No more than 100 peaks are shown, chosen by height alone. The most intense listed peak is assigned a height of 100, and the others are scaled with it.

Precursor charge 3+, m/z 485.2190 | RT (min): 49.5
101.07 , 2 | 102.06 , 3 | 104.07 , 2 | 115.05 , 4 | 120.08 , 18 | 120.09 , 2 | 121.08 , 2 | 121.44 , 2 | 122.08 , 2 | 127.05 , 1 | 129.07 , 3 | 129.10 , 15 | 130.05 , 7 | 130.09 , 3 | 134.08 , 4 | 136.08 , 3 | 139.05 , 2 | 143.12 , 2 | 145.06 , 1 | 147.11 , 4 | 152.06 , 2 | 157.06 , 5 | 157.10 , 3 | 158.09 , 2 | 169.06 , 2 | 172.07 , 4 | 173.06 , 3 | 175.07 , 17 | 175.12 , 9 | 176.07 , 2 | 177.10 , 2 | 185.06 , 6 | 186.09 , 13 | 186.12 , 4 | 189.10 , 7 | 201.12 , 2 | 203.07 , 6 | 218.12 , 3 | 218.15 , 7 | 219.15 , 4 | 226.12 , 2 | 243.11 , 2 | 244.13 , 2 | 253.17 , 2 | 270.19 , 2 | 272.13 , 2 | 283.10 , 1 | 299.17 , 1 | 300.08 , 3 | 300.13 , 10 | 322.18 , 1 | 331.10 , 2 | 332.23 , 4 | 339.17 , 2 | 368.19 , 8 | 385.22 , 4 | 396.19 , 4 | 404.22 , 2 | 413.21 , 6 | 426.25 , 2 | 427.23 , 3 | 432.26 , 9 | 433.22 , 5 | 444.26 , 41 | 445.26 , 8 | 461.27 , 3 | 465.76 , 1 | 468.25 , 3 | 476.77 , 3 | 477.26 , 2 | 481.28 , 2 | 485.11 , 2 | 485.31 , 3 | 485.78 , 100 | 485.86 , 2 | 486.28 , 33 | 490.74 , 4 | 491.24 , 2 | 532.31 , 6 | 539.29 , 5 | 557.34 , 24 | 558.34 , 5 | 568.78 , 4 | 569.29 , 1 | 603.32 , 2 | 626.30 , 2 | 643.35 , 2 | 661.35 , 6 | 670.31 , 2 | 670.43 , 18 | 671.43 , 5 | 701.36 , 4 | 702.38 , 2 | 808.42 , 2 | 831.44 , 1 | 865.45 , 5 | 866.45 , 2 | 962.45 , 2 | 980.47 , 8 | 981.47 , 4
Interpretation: DSDGVDGFEAEGKK
Reliability: 99%
Not ruled out: n/a
Modifications: none
Formula: C60H92N16O26
Calculated monoisotopic mass: 1452.6369 Da
Precursor mass error: -1.2 ppm
Matched intensity: 24%
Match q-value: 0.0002
Source protein: Zinc finger RNA-binding protein (ZFR, Q96KR1)
Position in protein: 1053-1066
Observed mass: 1452.635 Da
Fragment matches: {"102.06": "imm E", "120.08": "imm F", "121.08": "imm F isotope", "129.10": "y(1)-H2O", "130.09": "y(1)-NH3", "147.11": "y(1)", "175.07": "a(2)", "176.07": "a(2) isotope", "185.06": "b(2)-H2O", "203.07": "b(2)", "300.08": "b(3)-H2O", "322.18": "y(6)-H2O 2+", "332.23": "y(3)", "433.22": "y(8) 2+", "461.27": "y(4)", "490.74": "y(9) 2+", "491.24": "y(9) 2+ isotope", "532.31": "y(5)", "568.78": "y(11) 2+", "626.30": "y(12) 2+", "643.35": "y(6)-H2O", "661.35": "y(6)", "808.42": "y(7)", "865.45": "y(8)", "866.45": "y(8) isotope", "962.45": "y(9)-H2O", "980.47": "y(9)", "981.47": "y(9) isotope"}
Probable second peptide in the scan: GGGQIIPTAR (2+), giving b(2) 115.05, b(3) 172.07, y(1) 175.12, b(4) 300.13, b(5) 413.21, y(4) 444.26, y(5) 557.34, y(6) 670.43

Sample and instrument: The analysed material came from Homo sapiens. Sample details: material: induced regulatory CD4+ T cells; treatment: UV crosslinking; extract: oligo-dT RNA interactome capture eluate, RNase treated. The peptides come from proteins digested with trypsin. The measurements used Q Exactive HF as the mass spectrometer and HCD for fragmentation.